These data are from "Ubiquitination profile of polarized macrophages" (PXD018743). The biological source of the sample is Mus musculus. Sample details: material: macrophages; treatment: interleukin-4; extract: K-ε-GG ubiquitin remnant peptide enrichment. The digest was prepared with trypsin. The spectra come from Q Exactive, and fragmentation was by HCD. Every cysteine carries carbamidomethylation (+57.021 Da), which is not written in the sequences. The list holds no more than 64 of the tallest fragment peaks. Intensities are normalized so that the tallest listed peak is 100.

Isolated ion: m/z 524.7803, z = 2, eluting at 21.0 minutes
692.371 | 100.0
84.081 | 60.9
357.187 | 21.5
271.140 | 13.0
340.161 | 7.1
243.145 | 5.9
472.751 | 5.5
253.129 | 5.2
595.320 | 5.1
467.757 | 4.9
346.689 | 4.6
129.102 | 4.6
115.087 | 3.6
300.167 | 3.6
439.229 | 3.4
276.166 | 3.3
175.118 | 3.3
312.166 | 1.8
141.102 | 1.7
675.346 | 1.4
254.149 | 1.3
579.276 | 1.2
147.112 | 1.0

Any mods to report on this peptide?
Yes, the following: a diglycine remnant of ubiquitin on K2.

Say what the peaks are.
175.12 is y1 +R | 276.17 is y2 +T | 439.23 is y3 +Y | 595.32 is y5 +GV | 692.37 is y6 +P | 346.69 is y6^2+ | 467.76 is y7^2+ +K[+114.0429] | 357.19 is b2 +NK[+114.0429] | 675.35 is y6-NH3 | 340.16 is b2-NH3 | 254.15 is int PGV

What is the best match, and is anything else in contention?
1. NK[+114.0429]PGVYTR: firm